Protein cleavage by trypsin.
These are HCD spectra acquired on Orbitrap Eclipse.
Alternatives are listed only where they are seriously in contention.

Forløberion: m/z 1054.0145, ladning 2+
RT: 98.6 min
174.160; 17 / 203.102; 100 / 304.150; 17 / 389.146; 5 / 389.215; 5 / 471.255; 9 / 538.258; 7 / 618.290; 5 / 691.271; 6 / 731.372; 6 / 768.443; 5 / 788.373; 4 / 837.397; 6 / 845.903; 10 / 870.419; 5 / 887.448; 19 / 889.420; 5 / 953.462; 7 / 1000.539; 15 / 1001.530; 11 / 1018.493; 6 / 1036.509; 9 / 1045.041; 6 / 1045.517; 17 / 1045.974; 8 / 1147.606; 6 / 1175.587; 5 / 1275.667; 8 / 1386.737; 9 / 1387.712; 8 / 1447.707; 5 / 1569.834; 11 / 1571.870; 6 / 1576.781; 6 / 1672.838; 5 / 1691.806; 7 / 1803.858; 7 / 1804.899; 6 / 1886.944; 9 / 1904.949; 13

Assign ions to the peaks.
203.10 -> y2+ +PS; 304.15 -> y3+ +T; 471.26 -> b4+; 731.37 -> b6+ +PY; 887.45 -> b8+ +GV; 1000.54 -> b9+ +I; 1147.61 -> b10+ +F; 1275.67 -> b11+ +Q; 845.90 -> b15++; 1803.86 -> b16+ +L; 1904.95 -> b17+ +T; 870.42 -> b8-NH3+; 837.40 -> b15-NH3++; 1886.94 -> b17-H2O+; 1045.52 -> precursor-NH3++; 389.22 -> IFQ internal

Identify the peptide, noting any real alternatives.
IKNDPYGVIFQNGEDLTPS
Estimated probability: 99%